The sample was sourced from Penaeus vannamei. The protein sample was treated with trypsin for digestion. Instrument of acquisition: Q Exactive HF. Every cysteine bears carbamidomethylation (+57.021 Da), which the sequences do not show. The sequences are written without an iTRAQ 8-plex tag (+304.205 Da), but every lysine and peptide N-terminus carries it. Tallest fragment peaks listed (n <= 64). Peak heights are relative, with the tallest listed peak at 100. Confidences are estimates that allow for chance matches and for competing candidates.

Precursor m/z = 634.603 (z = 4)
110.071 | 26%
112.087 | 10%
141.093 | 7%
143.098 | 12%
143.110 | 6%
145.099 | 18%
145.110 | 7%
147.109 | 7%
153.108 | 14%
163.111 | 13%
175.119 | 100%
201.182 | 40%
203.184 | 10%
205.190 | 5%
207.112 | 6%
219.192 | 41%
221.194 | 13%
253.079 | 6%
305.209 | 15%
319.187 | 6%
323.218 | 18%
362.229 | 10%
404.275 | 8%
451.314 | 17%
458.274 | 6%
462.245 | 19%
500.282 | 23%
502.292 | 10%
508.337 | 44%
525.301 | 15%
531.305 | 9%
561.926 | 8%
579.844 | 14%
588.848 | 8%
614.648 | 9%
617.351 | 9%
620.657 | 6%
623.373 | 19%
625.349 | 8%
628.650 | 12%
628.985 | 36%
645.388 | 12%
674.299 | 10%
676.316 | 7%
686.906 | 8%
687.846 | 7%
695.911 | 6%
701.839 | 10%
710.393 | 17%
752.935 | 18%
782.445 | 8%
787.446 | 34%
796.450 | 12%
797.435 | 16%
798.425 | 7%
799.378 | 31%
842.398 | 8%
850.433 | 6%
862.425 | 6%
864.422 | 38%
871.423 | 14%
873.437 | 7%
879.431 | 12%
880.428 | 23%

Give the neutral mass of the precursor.
2534.383 Da, which is the difference m/z − 1.00728 multiplied by 4.

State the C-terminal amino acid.
Lysine, written K.

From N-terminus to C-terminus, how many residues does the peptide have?
The peptide has 17 residues.

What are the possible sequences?
KGHTGSITGGSFSSDGK
How sure: 0.99

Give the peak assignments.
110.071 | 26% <imm(H)>
112.087 | 10% <none>
141.093 | 7% <none>
143.098 | 12% <none>
143.110 | 6% <none>
145.099 | 18% <none>
145.110 | 7% <none>
147.109 | 7% <none>
153.108 | 14% <none>
163.111 | 13% <none>
175.119 | 100% <none>
201.182 | 40% <none>
203.184 | 10% <none>
205.190 | 5% <none>
207.112 | 6% <none>
219.192 | 41% <none>
221.194 | 13% <none>
253.079 | 6% <none>
305.209 | 15% <cleaved tag>
319.187 | 6% <none>
323.218 | 18% <none>
362.229 | 10% <none>
404.275 | 8% <none>
451.314 | 17% <y1>
458.274 | 6% <none>
462.245 | 19% <none>
500.282 | 23% <none>
502.292 | 10% <b10+++>
508.337 | 44% <y2>
525.301 | 15% <none>
531.305 | 9% <b11+++>
561.926 | 8% <none>
579.844 | 14% <b6-H2O++>
588.848 | 8% <b6++>
614.648 | 9% <none>
617.351 | 9% <none>
620.657 | 6% <none>
623.373 | 19% <y3>
625.349 | 8% <none>
628.650 | 12% <none>
628.985 | 36% <none>
645.388 | 12% <b7++>
674.299 | 10% <none>
676.316 | 7% <none>
686.906 | 8% <b8-H2O++>
687.846 | 7% <none>
695.911 | 6% <b8++>
701.839 | 10% <none>
710.393 | 17% <y4>
752.935 | 18% <b10++>
782.445 | 8% <none>
787.446 | 34% <b11-H2O++>
796.450 | 12% <b11++>
797.435 | 16% <y5>
798.425 | 7% <none>
799.378 | 31% <none>
842.398 | 8% <none>
850.433 | 6% <none>
862.425 | 6% <y15-H2O++>
864.422 | 38% <none>
871.423 | 14% <y15++>
873.437 | 7% <none>
879.431 | 12% <none>
880.428 | 23% <none>

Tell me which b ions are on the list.
b6, b7, b8, b10 and b11.

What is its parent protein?
Putative transducin beta-like protein 2 (C7M84_024951, A0A3R7MNN4), residues 89 to 105.

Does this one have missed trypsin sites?
No cut occurred after K1, so the count is 1.